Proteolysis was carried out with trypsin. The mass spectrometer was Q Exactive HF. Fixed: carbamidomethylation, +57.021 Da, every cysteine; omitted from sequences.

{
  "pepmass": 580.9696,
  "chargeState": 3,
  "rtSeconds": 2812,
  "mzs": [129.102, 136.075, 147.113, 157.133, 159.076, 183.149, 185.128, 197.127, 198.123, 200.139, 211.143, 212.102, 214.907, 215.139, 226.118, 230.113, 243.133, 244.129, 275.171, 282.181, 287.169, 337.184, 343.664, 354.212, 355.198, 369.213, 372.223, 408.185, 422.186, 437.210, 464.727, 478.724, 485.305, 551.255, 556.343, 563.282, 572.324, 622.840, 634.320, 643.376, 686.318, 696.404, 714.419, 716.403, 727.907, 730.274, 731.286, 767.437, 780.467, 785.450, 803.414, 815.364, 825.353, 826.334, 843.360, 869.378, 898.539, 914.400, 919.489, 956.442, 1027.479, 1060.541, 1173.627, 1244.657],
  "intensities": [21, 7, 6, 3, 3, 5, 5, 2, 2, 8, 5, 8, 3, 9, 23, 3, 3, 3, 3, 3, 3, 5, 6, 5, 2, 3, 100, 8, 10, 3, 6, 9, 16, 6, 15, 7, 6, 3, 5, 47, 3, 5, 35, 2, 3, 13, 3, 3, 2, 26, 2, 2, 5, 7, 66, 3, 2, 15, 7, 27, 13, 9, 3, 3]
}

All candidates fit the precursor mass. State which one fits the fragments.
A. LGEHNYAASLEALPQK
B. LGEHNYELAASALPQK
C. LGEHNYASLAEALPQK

B
Ion types: b and y; matched: 7 for A, 16 for B and 7 for C.

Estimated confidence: 0.99
Fragment annotation: 129.102 (y1-H2O) | 136.075 (immonium Y) | 147.113 (y1) | 157.133 (int. LA-CO) | 159.076 (int. AS) | 183.149 (int. LP-CO) | 185.128 (int. LA) | 198.123 (int. PQ-CO) | 211.143 (int. LP) | 212.102 (int. AAS-H2O) | 215.139 (int. EL-CO) | 226.118 (int. PQ) | 230.113 (int. AAS) | 243.133 (int. EL) | 275.171 (y2) | 282.181 (int. ALP) | 354.212 (y3-H2O) | 355.198 (y3-NH3) | 369.213 (int. SALP) | 372.223 (y3) | 422.186 (b7++) | 437.210 (b4) | 478.724 (b8++) | 485.305 (y4) | 551.255 (b5) | 556.343 (y5) | 643.376 (y6) | 696.404 (y7-H2O) | 714.419 (y7) | 767.437 (y8-H2O) | 785.450 (y8) | 815.364 (a7) | 825.353 (b7-H2O) | 826.334 (b7-NH3) | 843.360 (b7) | 898.539 (y9) | 956.442 (b8) | 1027.479 (b9)